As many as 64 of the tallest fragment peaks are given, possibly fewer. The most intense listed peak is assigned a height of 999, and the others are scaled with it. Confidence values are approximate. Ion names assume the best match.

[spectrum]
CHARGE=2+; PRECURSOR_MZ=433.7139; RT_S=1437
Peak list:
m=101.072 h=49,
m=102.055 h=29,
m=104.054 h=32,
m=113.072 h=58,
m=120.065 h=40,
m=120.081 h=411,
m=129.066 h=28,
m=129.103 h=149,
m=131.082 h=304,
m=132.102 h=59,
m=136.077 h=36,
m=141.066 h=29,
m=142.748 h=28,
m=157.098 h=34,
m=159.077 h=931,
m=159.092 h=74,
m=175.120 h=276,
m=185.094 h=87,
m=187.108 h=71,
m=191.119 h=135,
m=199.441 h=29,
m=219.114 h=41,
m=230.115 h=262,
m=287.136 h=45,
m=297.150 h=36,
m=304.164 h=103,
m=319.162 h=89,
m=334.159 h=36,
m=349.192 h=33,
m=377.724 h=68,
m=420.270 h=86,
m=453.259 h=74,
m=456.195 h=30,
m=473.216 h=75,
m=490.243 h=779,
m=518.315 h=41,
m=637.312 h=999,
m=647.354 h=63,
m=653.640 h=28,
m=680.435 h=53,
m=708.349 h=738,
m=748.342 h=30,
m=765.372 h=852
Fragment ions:
y1: 175.120
y2: 304.164
y3: 490.243
y4: 637.312
y4++: 319.162
y5: 708.349
y6: 765.372
b2: 159.077
b3: 230.115
y2-NH3: 287.136
y3-NH3: 473.216
y6-NH3: 748.342
b2-H2O: 141.066
a2: 131.082
internal GA-CO: 101.072
internal GA: 129.066
internal AF-CO: 191.119
internal AF: 219.114
internal FW: 334.159
immonium E: 102.055
immonium F: 120.081
immonium W: 159.092
Possible peptides:
1. TGAFWER (prob. 75%)

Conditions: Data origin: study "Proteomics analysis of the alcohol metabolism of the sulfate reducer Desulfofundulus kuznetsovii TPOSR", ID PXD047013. The sample originates from Desulfofundulus sp. TPOSR. Sample details: strain: TPOSR (DSM 110707); genome: GCF_011393055.1; material: cells; time: mid-exponential phase. The protease used was trypsin. Instrument: Orbitrap Exploris 480; fragmentation: HCD.